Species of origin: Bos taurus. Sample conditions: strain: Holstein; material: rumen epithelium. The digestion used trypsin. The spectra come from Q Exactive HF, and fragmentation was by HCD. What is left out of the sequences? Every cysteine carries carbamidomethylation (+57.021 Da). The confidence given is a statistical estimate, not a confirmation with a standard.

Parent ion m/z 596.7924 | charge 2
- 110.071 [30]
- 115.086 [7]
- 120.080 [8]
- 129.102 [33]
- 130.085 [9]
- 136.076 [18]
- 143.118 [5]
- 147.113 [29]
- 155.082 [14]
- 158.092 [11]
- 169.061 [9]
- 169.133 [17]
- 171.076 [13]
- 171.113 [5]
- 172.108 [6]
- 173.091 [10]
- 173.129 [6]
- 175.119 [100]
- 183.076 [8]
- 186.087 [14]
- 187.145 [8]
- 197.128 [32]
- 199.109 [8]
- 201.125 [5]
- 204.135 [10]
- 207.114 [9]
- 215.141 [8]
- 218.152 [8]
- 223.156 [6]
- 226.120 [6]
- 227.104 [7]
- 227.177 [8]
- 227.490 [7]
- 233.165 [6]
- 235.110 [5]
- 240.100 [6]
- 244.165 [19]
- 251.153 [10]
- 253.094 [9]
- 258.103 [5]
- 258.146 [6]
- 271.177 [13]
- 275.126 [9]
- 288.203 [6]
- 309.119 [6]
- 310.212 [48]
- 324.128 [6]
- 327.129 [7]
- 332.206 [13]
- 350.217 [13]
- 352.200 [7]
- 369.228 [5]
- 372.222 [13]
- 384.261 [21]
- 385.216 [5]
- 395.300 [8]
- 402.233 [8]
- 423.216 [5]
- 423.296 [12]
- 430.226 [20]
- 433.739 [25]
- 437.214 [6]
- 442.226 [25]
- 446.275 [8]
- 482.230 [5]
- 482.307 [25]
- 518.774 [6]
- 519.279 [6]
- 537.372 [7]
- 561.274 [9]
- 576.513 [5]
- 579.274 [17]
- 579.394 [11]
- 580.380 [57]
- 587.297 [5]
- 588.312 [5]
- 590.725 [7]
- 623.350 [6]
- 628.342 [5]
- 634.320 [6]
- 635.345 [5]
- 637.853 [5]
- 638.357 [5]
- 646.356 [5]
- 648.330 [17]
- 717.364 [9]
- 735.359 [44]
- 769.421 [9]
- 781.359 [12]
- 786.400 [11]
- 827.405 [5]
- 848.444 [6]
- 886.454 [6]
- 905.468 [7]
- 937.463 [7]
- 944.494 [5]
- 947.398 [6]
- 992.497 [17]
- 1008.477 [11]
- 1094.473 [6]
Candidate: EASGLSSDSLAR - 98%
Modifications: none; Elemental formula: C47H81N15O21; Calculated monoisotopic mass: 1191.5731 Da; Precursor error: -2.4 ppm; Matched intensity: 20%; Bonds covered: 7 of 11; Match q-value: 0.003; Source protein: Epithelial splicing regulatory protein 2 (ESRP2, A0AAA9S204); Organism: Bos taurus
Fragment annotation: y1 = 175.119, y4 = 446.275, y6 = 648.330, y7 = 735.359, y8 = 848.444, y9 = 905.468, y10 = 992.497, y1-NH3 = 158.092, b2-H2O = 183.076, b4-H2O = 327.129, a2 = 173.091, internal SGL = 258.146